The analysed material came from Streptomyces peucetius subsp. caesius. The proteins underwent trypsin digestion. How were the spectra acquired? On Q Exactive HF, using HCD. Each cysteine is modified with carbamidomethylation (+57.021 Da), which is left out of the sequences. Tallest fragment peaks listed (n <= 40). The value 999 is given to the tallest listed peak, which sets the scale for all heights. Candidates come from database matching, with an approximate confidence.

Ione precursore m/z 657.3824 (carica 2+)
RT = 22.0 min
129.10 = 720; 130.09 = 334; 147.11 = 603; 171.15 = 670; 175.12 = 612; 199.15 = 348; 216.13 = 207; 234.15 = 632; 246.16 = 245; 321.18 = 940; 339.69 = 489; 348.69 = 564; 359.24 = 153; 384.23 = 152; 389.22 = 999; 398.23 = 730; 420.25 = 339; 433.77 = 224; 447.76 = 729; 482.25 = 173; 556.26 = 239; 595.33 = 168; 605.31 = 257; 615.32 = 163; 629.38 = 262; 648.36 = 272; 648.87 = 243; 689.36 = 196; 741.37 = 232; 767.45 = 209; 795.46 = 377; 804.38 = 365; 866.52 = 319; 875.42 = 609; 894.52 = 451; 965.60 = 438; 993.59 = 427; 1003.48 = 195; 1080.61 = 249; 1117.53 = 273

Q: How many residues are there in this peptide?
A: A total of 12 residues.

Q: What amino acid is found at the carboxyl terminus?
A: K, that is, lysine.

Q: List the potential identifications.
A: RTSHITVVVSSK
Estimated probability: 99%

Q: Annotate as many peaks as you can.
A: y1-H2O = 129.10 | y1-NH3 = 130.09 | y1 = 147.11 | y2-H2O = 216.13 | y2 = 234.15 | y3 = 321.18 | b6-H2O^2 = 339.69 | b6^2 = 348.69 | b7-H2O^2 = 389.22 | b7^2 = 398.23 | y4 = 420.25 | b8^2 = 447.76 | b4 = 482.25 | b5 = 595.33 | p-NH3^2 = 648.87 | b7 = 795.46 | a8 = 866.52 | b8 = 894.52 | a9 = 965.60 | b9 = 993.59 | b10 = 1080.61
Looks chimeric with: VVNQADNSELAR/2 at m/z 658.33, with y1 = 175.12 | b2 = 199.15 | y2 = 246.16 | y3 = 359.24 | y6 = 689.36 | y7 = 804.38 | y8 = 875.42 | y9 = 1003.48 | y10 = 1117.53